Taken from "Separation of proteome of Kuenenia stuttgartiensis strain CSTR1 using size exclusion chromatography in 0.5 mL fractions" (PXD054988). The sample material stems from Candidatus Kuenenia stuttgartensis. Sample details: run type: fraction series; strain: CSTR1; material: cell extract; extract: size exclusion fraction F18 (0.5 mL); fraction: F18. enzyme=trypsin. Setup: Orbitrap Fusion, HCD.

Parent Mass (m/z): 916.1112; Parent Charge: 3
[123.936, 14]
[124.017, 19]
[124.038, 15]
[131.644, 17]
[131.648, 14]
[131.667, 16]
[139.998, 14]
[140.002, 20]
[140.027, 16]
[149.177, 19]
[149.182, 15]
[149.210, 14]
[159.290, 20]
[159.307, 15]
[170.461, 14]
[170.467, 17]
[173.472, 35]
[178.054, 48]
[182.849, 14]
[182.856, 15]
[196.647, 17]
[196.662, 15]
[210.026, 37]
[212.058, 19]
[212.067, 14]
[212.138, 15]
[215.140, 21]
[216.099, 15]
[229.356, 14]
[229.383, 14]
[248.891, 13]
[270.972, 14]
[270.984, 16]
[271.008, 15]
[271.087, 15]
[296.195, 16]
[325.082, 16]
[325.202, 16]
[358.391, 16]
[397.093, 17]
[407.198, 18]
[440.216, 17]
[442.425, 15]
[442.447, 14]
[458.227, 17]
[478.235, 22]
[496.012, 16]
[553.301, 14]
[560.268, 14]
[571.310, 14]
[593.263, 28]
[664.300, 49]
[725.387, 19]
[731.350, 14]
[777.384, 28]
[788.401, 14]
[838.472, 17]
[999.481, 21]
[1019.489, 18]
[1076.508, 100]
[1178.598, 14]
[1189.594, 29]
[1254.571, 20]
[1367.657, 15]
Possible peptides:
- EISQIATIAANNDSEIGNQIADAMEK (confidence 90%)
Formula: C113H188N32O45S | Precursor mass error: -0.3 ppm | Matched intensity: 33% | Backbone bonds with an ion: 10 of 25 | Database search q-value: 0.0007 | From protein: Chaperonin GroEL (groEL, Q1PZK4) | Protein positions: 143-168 | Taxon: Kuenenia stuttgartiensis | Order not fixed by the main ion series: E1-Q4, A6-E15, N18-Q19, M24-K26
Fragment matches: 1076.508 (y10); 664.300 (y6); 1189.594 (y11); 593.263 (y5); 777.384 (y7); 478.235 (y4); 215.140 (a2); 725.387 (b7-H2O); 407.198 (y3); 1019.489 (y9); 458.227 (b4); 440.216 (b4-H2O); 838.472 (b8-H2O); 571.310 (b5); 553.301 (b5-H2O)